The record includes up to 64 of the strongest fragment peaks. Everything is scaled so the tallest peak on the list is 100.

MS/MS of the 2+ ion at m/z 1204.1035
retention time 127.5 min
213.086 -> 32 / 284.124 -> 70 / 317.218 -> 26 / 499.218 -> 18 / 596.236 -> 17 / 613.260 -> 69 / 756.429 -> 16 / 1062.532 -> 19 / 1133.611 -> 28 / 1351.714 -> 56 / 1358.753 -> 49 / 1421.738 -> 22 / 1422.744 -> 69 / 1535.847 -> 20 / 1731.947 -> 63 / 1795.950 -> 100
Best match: APDASGNPYLAFAAQLM(ox)AGLDGIK (possible, 45%); or APDASGNPYLAFAAQLM(ox)AGIDGIK (unlikely, 15%)
These differ only by I and L, which have the same mass.
Precursor neutral mass: 2406.192 Da
What each peak is (first sequence): 317.22 -> y(3) +GIK; 1421.74 -> y(14); 1062.53 -> y(21) 2+; 284.12 -> b(3) +APD; 499.22 -> b(6) +ASG; 613.26 -> b(7) +N; 756.43 -> y(8)-CH4SO; 596.24 -> b(7)-NH3

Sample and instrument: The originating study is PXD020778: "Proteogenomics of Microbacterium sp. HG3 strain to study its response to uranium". The sample analysed here came from Microbacterium sp. Sample details: strain: HG3. The proteins underwent trypsin digestion. MS/MS acquired on Q Exactive HF.